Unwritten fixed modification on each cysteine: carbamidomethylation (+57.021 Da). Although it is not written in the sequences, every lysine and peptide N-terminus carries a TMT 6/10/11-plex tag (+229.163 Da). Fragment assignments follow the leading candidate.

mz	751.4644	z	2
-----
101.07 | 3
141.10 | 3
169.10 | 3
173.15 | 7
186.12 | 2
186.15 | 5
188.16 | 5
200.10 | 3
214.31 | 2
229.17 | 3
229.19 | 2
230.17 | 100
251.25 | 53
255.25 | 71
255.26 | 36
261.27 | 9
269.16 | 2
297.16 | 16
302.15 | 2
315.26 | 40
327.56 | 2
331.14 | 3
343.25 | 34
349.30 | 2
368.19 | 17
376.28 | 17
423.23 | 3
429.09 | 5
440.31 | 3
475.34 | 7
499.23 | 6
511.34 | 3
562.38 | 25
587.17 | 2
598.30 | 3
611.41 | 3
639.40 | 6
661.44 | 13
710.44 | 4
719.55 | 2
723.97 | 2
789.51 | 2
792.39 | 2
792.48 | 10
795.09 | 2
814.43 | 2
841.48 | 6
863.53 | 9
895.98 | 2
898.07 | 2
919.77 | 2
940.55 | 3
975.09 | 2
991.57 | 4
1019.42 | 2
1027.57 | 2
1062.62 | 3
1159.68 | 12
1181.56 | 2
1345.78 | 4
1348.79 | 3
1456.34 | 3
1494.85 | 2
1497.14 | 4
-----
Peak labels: 376.28 (y1 +K), 475.34 (y2 +V), 562.38 (y3 +S), 661.44 (y4 +V), 792.48 (y5 +M), 863.53 (y6 +A), 991.57 (y7 +Q), 1062.62 (y8 +A), 1159.68 (y9 +P), 343.25 (b1 +L), 440.31 (b2 +P), 511.34 (b3 +A), 639.40 (b4 +Q), 710.44 (b5 +A), 841.48 (b6 +M), 940.55 (b7 +V), 1027.57 (b8 +S), 315.26 (a1), 611.41 (a4), 297.16 (internal-PAQ), 302.15 (internal-AMV), 331.14 (internal-QAM), 368.19 (internal-PAQA), 499.23 (internal-PAQAM), 598.30 (internal-PAQAMV), 101.07 (imm Q), 230.17 (tag ion)
Best hit: LPAQAMVSVK
P(correct): 99%
PTMs: only the fixed ones
Formula: C62[13C]8H122N14[15N]2O17S
Calculated monoisotopic mass: 1500.9104 Da
Mass error: +2.6 ppm
Explained intensity: 58%
Bonds covered: 9 of 9
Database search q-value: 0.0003
Protein: Kynurenine 3-monooxygenase (KMO, A0A3Q2CHD3)
Protein positions: 283-292
Taxon: Cyprinodon variegatus
Order not fixed by the main ion series: none

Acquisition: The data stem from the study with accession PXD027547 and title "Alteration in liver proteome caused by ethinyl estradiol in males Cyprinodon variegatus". The sample was taken from Cyprinodon variegatus. Proteins were proteolysed with trypsin. Mass spectrometer used: LTQ Orbitrap Elite.